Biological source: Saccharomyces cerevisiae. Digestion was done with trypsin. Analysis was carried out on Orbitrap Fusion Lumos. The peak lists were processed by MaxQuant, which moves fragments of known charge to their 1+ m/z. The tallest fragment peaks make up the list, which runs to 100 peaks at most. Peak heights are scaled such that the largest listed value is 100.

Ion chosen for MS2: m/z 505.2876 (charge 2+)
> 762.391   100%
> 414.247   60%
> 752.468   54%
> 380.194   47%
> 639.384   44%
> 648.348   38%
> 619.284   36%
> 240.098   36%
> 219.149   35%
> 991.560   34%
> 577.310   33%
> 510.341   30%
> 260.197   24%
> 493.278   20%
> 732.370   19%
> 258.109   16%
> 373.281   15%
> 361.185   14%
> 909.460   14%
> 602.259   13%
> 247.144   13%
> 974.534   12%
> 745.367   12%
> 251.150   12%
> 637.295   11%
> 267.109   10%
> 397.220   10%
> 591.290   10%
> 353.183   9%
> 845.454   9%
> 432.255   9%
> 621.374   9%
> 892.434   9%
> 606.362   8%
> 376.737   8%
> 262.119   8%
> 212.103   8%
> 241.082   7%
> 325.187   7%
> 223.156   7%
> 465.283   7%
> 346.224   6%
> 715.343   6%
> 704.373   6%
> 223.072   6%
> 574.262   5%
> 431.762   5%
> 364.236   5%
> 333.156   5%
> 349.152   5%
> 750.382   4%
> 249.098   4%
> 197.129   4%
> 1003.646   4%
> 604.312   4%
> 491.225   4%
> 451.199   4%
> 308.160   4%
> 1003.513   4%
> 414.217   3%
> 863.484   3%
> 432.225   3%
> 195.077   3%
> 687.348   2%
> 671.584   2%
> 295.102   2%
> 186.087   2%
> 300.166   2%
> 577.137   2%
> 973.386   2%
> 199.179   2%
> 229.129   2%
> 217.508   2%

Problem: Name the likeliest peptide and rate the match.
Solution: EQIEHILK
Certainty: 99%

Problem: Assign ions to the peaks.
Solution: 752.468: y6; 380.194: internal IEH; 639.384: y5; 619.284: b5-H2O; 240.098: b2-H2O; 510.341: y4; 260.197: y2; 493.278: internal IEHI; 732.370: b6-H2O; 258.109: b2; 373.281: y3; 637.295: b5; 353.183: b3-H2O; 845.454: b7-H2O; 432.255: y7-NH3++; 621.374: y5-H2O; 376.737: y6++; 241.082: b2-NH3; 431.762: y7-H2O++; 364.236: internal HIL; 750.382: b6

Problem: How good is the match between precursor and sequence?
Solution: Error in ppm: +0.2 (calculated m/z 505.2875).

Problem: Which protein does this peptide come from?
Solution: Acetyl-CoA carboxylase (ACC1, Q00955), residues 1042 to 1049.